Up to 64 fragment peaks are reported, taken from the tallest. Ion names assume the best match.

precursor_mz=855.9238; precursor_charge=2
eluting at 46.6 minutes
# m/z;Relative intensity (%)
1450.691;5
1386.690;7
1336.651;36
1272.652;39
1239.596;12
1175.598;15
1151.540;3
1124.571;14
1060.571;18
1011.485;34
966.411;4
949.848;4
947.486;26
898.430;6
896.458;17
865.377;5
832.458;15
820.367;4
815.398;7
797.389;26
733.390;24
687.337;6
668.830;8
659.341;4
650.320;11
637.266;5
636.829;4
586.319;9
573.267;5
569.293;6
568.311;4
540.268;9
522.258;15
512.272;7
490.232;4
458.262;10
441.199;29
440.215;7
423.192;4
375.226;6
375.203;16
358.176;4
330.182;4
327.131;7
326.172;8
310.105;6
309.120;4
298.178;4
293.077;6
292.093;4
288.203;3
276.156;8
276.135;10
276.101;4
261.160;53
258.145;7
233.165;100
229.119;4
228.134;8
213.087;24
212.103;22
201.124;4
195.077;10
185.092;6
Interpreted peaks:
- y_2 +EK, 276.156
- y_3 +V, 375.226
- y_4 +M(ox), 522.258
- y_5 +Q, 650.320
- y_6 +F, 797.389
- y_7 +V, 896.458
- y_8 +D, 1011.485
- y_9 +I, 1124.571
- y_10 +D, 1239.596
- y_11 +P, 1336.651
- y_11²⁺, 668.830
- y_12 +N, 1450.691
- b_2 +FL, 261.160
- b_3 +N, 375.203
- b_7, 815.398
- y_2-H2O, 258.145
- y_4-CH4SO, 458.262
- y_5-CH4SO, 586.319
- y_6-CH4SO, 733.390
- y_7-CH4SO, 832.458
- y_7-NH3²⁺, 440.215
- y_8-CH4SO, 947.486
- y_9-CH4SO, 1060.571
- y_10-CH4SO, 1175.598
- y_11-CH4SO, 1272.652
- y_11-CH4SO²⁺, 636.829
- y_12-CH4SO, 1386.690
- b_3-NH3, 358.176
- a_2, 233.165
- int. PD-CO, 185.092
- int. DI-CO, 201.124
- int. NP, 212.103
- int. PD, 213.087
- int. LN, 228.134
- int. DI, 229.119
- int. QM(ox), 276.101
- int. FQ, 276.135
- int. PDI, 326.172
- int. NPD, 327.131
- int. PDID, 441.199
- int. DVFQ, 490.232
- int. PDIDV, 540.268
- int. PDIDVF, 687.337
Shortlist:
  FLNPDIDVFQM(ox)VEK | high, 99%
Theoretical neutral mass: 1709.8335 Da
Precursor mass error: -0.2 ppm
Share of listed intensity explained: 87%
Bond coverage: 11 of 13
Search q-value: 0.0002
Protein: S-adenosylmethionine:tRNA ribosyltransferase-isomerase (queA-2, Q8KCU4)
Position in protein: 133-146
Species: Chlorobaculum tepidum

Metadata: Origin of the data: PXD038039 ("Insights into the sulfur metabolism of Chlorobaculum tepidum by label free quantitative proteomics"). Sample source (organism): Chlorobaculum tepidum TLS. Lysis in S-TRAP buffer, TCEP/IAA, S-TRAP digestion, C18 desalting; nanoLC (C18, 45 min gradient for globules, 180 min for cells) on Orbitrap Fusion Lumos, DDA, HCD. Sample details: material: extracellular sulfur globules; time: 40 hours post incubation. Protease: trypsin. Fragmented by HCD.